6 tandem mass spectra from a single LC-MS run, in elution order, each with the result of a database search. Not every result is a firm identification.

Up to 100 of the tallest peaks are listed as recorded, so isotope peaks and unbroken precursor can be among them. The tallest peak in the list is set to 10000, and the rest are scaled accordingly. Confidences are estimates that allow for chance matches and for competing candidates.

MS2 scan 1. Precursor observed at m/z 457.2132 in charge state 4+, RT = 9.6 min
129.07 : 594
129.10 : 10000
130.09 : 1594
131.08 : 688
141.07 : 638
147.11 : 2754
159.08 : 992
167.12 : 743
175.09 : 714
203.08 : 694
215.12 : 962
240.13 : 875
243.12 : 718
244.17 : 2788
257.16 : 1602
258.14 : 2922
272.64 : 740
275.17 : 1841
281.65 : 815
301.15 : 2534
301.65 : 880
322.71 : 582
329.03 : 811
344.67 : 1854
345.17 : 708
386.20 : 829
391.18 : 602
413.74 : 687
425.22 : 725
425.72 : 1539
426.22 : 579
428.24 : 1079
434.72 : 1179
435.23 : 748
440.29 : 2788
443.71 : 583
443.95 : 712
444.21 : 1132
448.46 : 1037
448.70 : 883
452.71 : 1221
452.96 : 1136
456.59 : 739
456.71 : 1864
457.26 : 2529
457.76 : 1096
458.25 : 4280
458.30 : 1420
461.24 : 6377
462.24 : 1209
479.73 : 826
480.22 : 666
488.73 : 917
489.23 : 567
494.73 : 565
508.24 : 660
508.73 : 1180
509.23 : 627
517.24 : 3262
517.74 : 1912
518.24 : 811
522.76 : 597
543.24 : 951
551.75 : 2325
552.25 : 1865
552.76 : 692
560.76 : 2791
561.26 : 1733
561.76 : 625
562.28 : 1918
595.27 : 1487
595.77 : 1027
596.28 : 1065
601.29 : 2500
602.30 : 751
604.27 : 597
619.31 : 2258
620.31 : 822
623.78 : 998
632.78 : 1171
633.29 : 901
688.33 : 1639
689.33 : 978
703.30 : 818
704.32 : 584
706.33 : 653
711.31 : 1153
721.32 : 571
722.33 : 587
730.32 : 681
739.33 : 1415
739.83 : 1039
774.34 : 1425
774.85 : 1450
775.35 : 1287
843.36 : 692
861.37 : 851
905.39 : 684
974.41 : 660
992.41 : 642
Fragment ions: 147.11 is y1 +K | 275.17 is y2 +Q | 461.24 is y4 +GE | 562.28 is y5 +T | 281.65 is y5²⁺ | 619.31 is y6 +G | 706.33 is y7 +S | 488.73 is b9²⁺ | 517.24 is b10²⁺ +G | 560.76 is b11²⁺ +S | 604.27 is b12²⁺ +S | 632.78 is b13²⁺ +G | 129.10 is y1-H2O | 130.09 is y1-NH3 | 257.16 is y2-H2O | 258.14 is y2-NH3 | 386.20 is y3-H2O | 444.21 is y4-NH3 | 272.64 is y5-H2O²⁺ | 601.29 is y6-H2O | 301.15 is y6-H2O²⁺ | 688.33 is y7-H2O | 344.67 is y7-H2O²⁺ | 739.33 is y15-H2O²⁺ | 774.85 is y16-H2O²⁺ | 243.12 is b2-NH3 | 479.73 is b9-H2O²⁺ | 508.24 is b10-H2O²⁺ | 508.73 is b10-NH3²⁺ | 551.75 is b11-H2O²⁺ | 595.27 is b12-H2O²⁺ | 623.78 is b13-H2O²⁺ | 703.30 is b15-NH3²⁺ | 452.71 is p-H2O⁴⁺ | 452.96 is p-NH3⁴⁺ | 131.08 is AS-CO internal | 141.07 is AS-H2O internal | 159.08 is AS internal | 175.09 is MA-CO internal | 203.08 is MA internal | 301.65 is y6-H2O²⁺ iso1 | 345.17 is y7-H2O²⁺ iso1 | 462.24 is y4 iso1 | 489.23 is b9²⁺ iso1 | 509.23 is b10-NH3²⁺ iso1 | 517.74 is b10²⁺ iso1 | 518.24 is b10²⁺ iso2 | 552.25 is b11-H2O²⁺ iso1 | 552.76 is b11-H2O²⁺ iso2 | 561.26 is b11²⁺ iso1 | 561.76 is b11²⁺ iso2 | 595.77 is b12-H2O²⁺ iso1 | 602.30 is y6-H2O iso1 | 620.31 is y6 iso1 | 633.29 is b13²⁺ iso1 | 689.33 is y7-H2O iso1 | 739.83 is y15-H2O²⁺ iso1 | 775.35 is y16-H2O²⁺ iso1
Putative peptide: KMASEREGSGSSGTGEQK
Reliability: 99%
Alternative assignments: none found
Mass error: -1.9 ppm; Precursor neutral mass: 1824.824 Da

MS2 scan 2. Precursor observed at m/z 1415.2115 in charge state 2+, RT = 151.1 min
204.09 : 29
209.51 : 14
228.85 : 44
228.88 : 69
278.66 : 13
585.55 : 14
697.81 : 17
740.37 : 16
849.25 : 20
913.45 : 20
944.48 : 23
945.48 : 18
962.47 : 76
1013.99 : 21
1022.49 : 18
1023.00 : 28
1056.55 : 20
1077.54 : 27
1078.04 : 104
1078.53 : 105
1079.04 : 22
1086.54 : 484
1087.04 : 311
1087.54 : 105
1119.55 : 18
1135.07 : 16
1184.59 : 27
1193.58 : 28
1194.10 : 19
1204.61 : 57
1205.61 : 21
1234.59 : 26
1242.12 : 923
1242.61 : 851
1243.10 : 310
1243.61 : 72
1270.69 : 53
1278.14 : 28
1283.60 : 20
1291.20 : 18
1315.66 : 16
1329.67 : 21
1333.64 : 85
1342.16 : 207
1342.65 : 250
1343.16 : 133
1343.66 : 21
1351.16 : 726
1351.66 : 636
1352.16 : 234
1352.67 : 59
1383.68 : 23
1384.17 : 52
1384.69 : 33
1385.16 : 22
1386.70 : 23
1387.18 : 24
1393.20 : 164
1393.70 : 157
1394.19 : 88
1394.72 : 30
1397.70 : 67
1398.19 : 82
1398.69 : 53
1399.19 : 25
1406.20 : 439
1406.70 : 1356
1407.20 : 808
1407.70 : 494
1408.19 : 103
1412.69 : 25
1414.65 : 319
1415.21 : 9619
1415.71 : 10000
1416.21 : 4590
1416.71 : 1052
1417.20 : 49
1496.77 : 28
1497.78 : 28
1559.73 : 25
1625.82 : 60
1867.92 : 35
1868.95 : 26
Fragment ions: 962.47 is y8 | 1204.61 is y10 +IE | 1333.64 is y11 +E | 1559.73 is y13 +PE | 1086.54 is y18²⁺ | 1056.55 is b9 | 1270.69 is b11 +LT | 1496.77 is b13 +PE | 1625.82 is b14 +E | 1867.92 is b16 +IE | 1078.04 is b18²⁺ +RM | 1184.59 is b20²⁺ +VN | 1242.12 is b21²⁺ +D | 1342.16 is b23²⁺ +AE | 944.48 is y8-H2O | 1013.99 is y17-NH3²⁺ | 1077.54 is y18-H2O²⁺ | 1135.07 is y19-H2O²⁺ | 740.37 is b13-NH3²⁺ | 1406.20 is p-H2O²⁺ | 1406.70 is p-NH3²⁺ | 1415.21 is p²⁺ | 1087.04 is y18²⁺ iso1 | 1087.54 is y18²⁺ iso2 | 1205.61 is y10 iso1 | 1342.65 is b23²⁺ iso1 | 1343.16 is b23²⁺ iso2 | 1343.66 is b23²⁺ iso3 | 1407.20 is p-NH3²⁺ iso1 | 1407.70 is p-NH3²⁺ iso2 | 1415.71 is p²⁺ iso1 | 1416.21 is p²⁺ iso2 | 1416.71 is p²⁺ iso3 | 1497.78 is b13 iso1
Putative peptide: ITITNDQNRLTPEEIERMVNDAEK
Reliability: 90%
Alternative assignments: none found
Mass error: +3.9 ppm; Precursor neutral mass: 2828.408 Da

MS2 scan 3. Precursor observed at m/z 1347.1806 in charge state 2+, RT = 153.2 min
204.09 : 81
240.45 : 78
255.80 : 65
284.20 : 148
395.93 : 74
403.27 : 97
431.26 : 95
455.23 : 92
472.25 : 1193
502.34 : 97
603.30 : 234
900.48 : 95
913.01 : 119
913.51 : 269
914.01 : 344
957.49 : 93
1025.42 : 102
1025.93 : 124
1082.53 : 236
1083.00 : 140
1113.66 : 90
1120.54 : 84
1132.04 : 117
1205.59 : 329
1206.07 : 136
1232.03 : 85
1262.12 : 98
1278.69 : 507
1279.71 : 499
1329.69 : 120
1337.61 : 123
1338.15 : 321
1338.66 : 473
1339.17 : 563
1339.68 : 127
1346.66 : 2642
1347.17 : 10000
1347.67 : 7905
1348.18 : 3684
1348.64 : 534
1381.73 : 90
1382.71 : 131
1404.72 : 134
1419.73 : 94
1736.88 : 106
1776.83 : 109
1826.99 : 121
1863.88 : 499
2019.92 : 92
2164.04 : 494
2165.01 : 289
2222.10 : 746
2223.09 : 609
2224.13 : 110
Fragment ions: 472.25 is y5 | 603.30 is y6 +M | 900.48 is y9 +PSL | 957.49 is y10 +G | 1120.54 is y11 +Y | 1404.72 is y14 +GAR | 1776.83 is y18 | 1863.88 is y19 +S | 2019.92 is y21 +GV | 2164.04 is y23 +GS | 1082.53 is y23²⁺ | 1132.04 is y24²⁺ +V | 1205.59 is y25²⁺ +F | 1262.12 is y26²⁺ +L | 284.20 is b3 +GIL | 431.26 is b4 +F | 1736.88 is b18 | 2222.10 is b23 | 455.23 is y5-NH3 | 1329.69 is y13-H2O | 403.27 is a4 | 1338.15 is p-H2O²⁺ | 1338.66 is p-H2O²⁺ iso1 | 1339.17 is p-H2O²⁺ iso2 | 1339.68 is p-H2O²⁺ iso3 | 2223.09 is b23 iso1
Putative peptide: GILFVGSGVSGGEEGARYGPSLMPGGNK
Reliability: 90%
Alternative assignments: none found
Mass error: +7.0 ppm; Precursor neutral mass: 2692.347 Da

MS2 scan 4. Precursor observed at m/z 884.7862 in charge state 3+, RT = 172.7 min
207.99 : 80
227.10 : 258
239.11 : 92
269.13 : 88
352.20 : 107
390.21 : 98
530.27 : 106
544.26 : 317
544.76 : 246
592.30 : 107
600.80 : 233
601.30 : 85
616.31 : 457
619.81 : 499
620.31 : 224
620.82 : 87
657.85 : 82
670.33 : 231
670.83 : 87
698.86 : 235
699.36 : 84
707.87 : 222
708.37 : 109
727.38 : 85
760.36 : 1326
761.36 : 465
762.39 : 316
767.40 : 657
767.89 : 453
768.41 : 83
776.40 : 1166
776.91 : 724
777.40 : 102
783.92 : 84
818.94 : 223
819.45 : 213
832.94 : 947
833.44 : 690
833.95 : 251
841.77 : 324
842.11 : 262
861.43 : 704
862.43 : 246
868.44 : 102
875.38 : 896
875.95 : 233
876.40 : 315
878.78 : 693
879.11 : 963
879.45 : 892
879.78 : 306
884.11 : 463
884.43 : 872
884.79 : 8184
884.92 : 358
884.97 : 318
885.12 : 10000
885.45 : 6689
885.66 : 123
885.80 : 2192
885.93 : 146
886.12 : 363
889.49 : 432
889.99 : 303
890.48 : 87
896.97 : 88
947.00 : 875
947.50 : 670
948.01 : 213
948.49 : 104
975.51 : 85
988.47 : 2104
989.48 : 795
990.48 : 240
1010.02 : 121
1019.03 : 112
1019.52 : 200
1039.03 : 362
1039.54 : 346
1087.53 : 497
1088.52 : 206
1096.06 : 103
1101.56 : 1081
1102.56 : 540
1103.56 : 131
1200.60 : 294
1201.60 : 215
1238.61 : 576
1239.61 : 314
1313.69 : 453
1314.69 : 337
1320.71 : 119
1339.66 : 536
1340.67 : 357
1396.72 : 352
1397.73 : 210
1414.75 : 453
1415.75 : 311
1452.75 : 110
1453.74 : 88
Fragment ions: 390.21 is y3 +NTR | 616.31 is y5 +PE | 760.36 is y7 +GS | 875.38 is y8 +D | 988.47 is y9 +L | 1101.56 is y10 +I | 1238.61 is y11 +H | 619.81 is y11²⁺ | 1339.66 is y12 +T | 670.33 is y12²⁺ | 1452.75 is y13 +I | 841.77 is y23³⁺ | 861.43 is b8 | 1087.53 is b10 +PE | 544.26 is b10²⁺ | 1200.60 is b11 +L | 600.80 is b11²⁺ | 1313.69 is b12 +I | 1414.75 is b13 +T | 707.87 is b13²⁺ | 776.40 is b14²⁺ +H | 832.94 is b15²⁺ +I | 889.49 is b16²⁺ +L | 947.00 is b17²⁺ +D | 975.51 is b18²⁺ +G | 1019.03 is b19²⁺ +S | 269.13 is b2-NH3 | 592.30 is b11-NH3²⁺ | 1396.72 is b13-H2O | 698.86 is b13-H2O²⁺ | 767.40 is b14-H2O²⁺ | 1010.02 is b19-H2O²⁺ | 878.78 is p-H2O³⁺ | 884.79 is p³⁺ | 227.10 is PE internal | 239.11 is TH internal | 352.20 is ITH internal | 544.76 is b10²⁺ iso1 | 601.30 is b11²⁺ iso1 | 620.31 is y11²⁺ iso1 | 620.82 is y11²⁺ iso2 | 670.83 is y12²⁺ iso1 | 699.36 is b13-H2O²⁺ iso1 | 708.37 is b13²⁺ iso1 | 761.36 is y7 iso1 | 776.91 is b14²⁺ iso1 | 777.40 is b14²⁺ iso2 | 833.44 is b15²⁺ iso1 | 833.95 is b15²⁺ iso2 | 842.11 is y23³⁺ iso1 | 862.43 is b8 iso1 | 879.11 is p-H2O³⁺ iso1 | 879.45 is p-H2O³⁺ iso2 | 879.78 is p-H2O³⁺ iso3 | 885.12 is p³⁺ iso1 | 885.45 is p³⁺ iso2 | 885.80 is p³⁺ iso3 | 947.50 is b17²⁺ iso1 | 989.48 is y9 iso1 | 990.48 is y9 iso2 | 1019.52 is b19²⁺ iso1 | 1088.52 is b10 iso1 | 1102.56 is y10 iso1 | 1103.56 is y10 iso2 | 1201.60 is b11 iso1 | 1239.61 is y11 iso1 | 1314.69 is b12 iso1 | 1340.67 is y12 iso1 | 1397.73 is b13-H2O iso1 | 1415.75 is b13 iso1
Putative peptide: ERAAATFNPELITHILDGSPENTR
Reliability: 98%
Alternative assignments: none found
Mass error: +2.4 ppm; Precursor neutral mass: 2651.337 Da

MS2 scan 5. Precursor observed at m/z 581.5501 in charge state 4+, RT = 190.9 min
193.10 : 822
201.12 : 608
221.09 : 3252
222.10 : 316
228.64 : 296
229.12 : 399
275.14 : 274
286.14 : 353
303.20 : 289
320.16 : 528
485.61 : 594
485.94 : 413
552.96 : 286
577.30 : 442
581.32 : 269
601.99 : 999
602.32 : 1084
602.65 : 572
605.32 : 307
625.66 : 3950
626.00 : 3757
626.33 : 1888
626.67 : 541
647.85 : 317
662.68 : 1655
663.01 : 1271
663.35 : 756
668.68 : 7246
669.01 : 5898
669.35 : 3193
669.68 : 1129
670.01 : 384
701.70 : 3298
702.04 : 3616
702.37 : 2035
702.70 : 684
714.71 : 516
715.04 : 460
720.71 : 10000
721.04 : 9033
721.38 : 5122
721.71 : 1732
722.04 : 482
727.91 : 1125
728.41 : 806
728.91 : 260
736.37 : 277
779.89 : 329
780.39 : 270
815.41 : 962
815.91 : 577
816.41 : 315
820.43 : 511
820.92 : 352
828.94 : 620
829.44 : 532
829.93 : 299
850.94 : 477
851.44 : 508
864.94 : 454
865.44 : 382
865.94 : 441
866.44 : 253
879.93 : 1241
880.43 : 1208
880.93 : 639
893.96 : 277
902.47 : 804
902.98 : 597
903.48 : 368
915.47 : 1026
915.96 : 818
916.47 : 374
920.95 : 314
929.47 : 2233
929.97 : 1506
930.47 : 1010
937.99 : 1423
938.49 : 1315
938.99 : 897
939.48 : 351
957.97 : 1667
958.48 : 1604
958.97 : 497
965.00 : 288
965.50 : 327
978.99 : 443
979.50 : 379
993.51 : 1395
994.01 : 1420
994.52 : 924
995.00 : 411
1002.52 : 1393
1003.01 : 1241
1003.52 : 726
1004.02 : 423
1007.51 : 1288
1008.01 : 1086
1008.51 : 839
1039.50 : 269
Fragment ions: 303.20 is y3 +GVK | 727.91 is y12²⁺ | 485.61 is y12³⁺ | 828.94 is y14²⁺ +SD | 552.96 is y14³⁺ | 902.47 is y15²⁺ +F | 601.99 is y15³⁺ | 937.99 is y16²⁺ +A | 625.66 is y16³⁺ | 1002.52 is y17²⁺ +E | 668.68 is y17³⁺ | 701.70 is y18³⁺ +V | 720.71 is y19³⁺ +G | 221.09 is b2 +YG | 320.16 is b3 +V | 1039.50 is b18²⁺ | 820.43 is y14-NH3²⁺ | 893.96 is y15-NH3²⁺ | 993.51 is y17-H2O²⁺ | 193.10 is a2 | 577.30 is p-NH3⁴⁺ | 201.12 is SL internal | 229.12 is VE internal | 286.14 is GVE internal | 222.10 is b2 iso1 | 485.94 is y12³⁺ iso1 | 602.32 is y15³⁺ iso1 | 602.65 is y15³⁺ iso2 | 626.00 is y16³⁺ iso1 | 626.33 is y16³⁺ iso2 | 626.67 is y16³⁺ iso3 | 669.01 is y17³⁺ iso1 | 669.35 is y17³⁺ iso2 | 669.68 is y17³⁺ iso3 | 702.04 is y18³⁺ iso1 | 702.37 is y18³⁺ iso2 | 702.70 is y18³⁺ iso3 | 721.04 is y19³⁺ iso1 | 721.38 is y19³⁺ iso2 | 721.71 is y19³⁺ iso3 | 728.41 is y12²⁺ iso1 | 728.91 is y12²⁺ iso2 | 829.44 is y14²⁺ iso1 | 829.93 is y14²⁺ iso2 | 902.98 is y15²⁺ iso1 | 903.48 is y15²⁺ iso2 | 938.49 is y16²⁺ iso1 | 938.99 is y16²⁺ iso2 | 994.01 is y17-H2O²⁺ iso1 | 994.52 is y17-H2O²⁺ iso2 | 1003.01 is y17²⁺ iso1 | 1003.52 is y17²⁺ iso2 | 1004.02 is y17²⁺ iso3
Putative peptide: YGVEAFSDSLRREISYFGVK
Reliability: 50%
Alternative assignments: YGVEAFSDSLRRELSYFGVK 50%
Precursor neutral mass: 2322.171 Da

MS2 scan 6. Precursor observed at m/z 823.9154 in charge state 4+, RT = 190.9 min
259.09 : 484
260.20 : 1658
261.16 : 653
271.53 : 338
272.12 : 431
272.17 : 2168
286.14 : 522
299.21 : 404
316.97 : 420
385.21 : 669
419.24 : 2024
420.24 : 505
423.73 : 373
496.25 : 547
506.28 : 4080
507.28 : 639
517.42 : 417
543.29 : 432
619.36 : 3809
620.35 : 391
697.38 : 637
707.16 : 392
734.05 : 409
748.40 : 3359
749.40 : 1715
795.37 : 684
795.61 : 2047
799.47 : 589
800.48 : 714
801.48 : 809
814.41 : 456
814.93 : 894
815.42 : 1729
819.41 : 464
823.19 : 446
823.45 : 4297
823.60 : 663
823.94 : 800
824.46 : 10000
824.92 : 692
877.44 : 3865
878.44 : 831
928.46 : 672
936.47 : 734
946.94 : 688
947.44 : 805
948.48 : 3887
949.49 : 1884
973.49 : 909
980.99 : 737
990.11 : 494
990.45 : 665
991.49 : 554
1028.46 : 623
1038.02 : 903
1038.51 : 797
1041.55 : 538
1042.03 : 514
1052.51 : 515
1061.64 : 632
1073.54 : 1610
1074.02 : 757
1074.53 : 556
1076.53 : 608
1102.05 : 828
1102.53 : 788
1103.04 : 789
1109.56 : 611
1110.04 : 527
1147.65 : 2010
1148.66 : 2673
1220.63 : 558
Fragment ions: 272.17 is y2 +PR | 419.24 is y3 +F | 506.28 is y4 +S | 619.36 is y5 +L | 748.40 is y6 +E | 877.44 is y7 +E | 948.48 is y8 +A | 1076.53 is y9 +Q | 980.99 is y18²⁺ | 1038.02 is y19²⁺ +N | 1102.05 is y20²⁺ +Q | 385.21 is b4 | 697.38 is b7 +LAQ | 991.49 is b9 +FM[Oxidation] | 973.49 is b18²⁺ | 1073.54 is b20²⁺ +AE | 819.41 is p-H2O⁴⁺ | 259.09 is EE internal | 272.12 is VGD internal | 286.14 is GDL internal | 507.28 is y4 iso1 | 749.40 is y6 iso1 | 878.44 is y7 iso1
Putative peptide: IVGDLAQFM[Oxidation]VQNGLSRAEAEAQAEELSFPR
Reliability: 99%
Alternative assignments: none found
Mass error: +4.0 ppm; Precursor neutral mass: 3291.632 Da

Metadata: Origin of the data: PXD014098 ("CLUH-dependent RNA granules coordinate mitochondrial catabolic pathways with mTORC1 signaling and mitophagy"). The sample material stems from Mus musculus. Sample details: material: primary hepatocytes; genotype: liver-specific Cluh knockout. Proteolysis: trypsin. The spectra come from Q Exactive, and fragmentation was by HCD.